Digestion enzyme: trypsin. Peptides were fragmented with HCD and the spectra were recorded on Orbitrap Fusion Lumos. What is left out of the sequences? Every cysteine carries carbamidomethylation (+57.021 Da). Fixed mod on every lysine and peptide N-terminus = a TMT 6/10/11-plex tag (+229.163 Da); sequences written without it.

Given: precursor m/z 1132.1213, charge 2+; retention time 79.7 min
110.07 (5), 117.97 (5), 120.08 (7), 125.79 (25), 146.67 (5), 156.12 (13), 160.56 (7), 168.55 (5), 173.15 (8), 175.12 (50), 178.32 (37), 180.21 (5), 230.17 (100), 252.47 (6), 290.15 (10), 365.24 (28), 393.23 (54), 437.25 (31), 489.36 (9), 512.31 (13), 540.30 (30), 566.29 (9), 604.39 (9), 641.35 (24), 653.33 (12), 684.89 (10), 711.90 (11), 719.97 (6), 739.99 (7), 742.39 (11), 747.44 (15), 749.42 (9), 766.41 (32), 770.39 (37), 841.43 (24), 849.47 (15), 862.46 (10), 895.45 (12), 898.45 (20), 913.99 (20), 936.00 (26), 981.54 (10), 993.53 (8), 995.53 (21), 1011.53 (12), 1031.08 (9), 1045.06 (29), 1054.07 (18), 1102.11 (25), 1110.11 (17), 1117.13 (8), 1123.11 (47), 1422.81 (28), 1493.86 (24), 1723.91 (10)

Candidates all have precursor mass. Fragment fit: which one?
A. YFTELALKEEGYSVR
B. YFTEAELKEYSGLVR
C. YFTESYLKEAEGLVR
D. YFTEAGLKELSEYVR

The answer is D, YFTEAGLKELSEYVR. Tally of matched b and y ions: 12 for A, 15 for B, 12 for C and 26 for D.

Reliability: 0.99
Matched peaks:
230.17 → tag ion
393.23 → b1
175.12 → y1
1123.11 → prec-H2O^2
770.39 → b4
766.41 → y6
437.25 → y3
540.30 → b2
1045.06 → b14^2
365.24 → a1
1422.81 → y10
936.00 → y14^2
841.43 → b5
641.35 → b3
1493.86 → y11
995.53 → b13^2
898.45 → b6
913.99 → b12^2
747.44 → y11^2
849.47 → b11^2
512.31 → a2
895.45 → y7
653.33 → y5
1011.53 → b7
742.39 → a4
711.90 → y10^2
862.46 → y13^2
684.89 → b8^2
1723.91 → y13
566.29 → y4
749.42 → b9^2
993.53 → b7-H2O
120.08 → imm. F